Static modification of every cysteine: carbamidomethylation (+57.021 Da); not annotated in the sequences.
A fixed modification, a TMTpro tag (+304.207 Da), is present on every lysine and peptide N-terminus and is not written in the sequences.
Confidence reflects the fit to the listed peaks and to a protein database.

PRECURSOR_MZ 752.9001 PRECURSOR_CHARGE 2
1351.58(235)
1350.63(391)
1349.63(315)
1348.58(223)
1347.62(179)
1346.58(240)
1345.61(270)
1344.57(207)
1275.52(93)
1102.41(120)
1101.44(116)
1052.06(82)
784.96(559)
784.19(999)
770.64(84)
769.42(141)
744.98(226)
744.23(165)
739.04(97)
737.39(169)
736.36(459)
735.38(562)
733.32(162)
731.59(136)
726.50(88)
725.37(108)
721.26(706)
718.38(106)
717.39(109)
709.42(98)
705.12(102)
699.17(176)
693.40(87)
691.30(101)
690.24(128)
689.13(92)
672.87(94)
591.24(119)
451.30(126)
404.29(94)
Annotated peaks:
ion	m/z
y1	451.30
y5	769.42
y8	1101.44
b1	404.29
prec-H2O++	744.23
ID: VCGDSSSGK, 0.90
Mods: only the fixed ones | Precursor mass error: +0.5 ppm | Cleavages seen: 3 of 8 | Source protein: Photoreceptor-specific nuclear receptor (NR2E3, Q9Y5X4) | Taxon: Homo sapiens | Order not fixed by the main ion series: C2-D4, S5-G8

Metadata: The sample was prepared from Homo sapiens. Sample details: material: retina (macular punch inferior to fovea); mixed in multiplex: post-mortem interval 12 h and 18 h, 7 donors; fraction: high pH fraction 23% acetonitrile. Digestion enzyme: trypsin. Mass spectrometer Orbitrap Eclipse, fragmentation CID. Fragment m/z values are accurate only to about 0.5.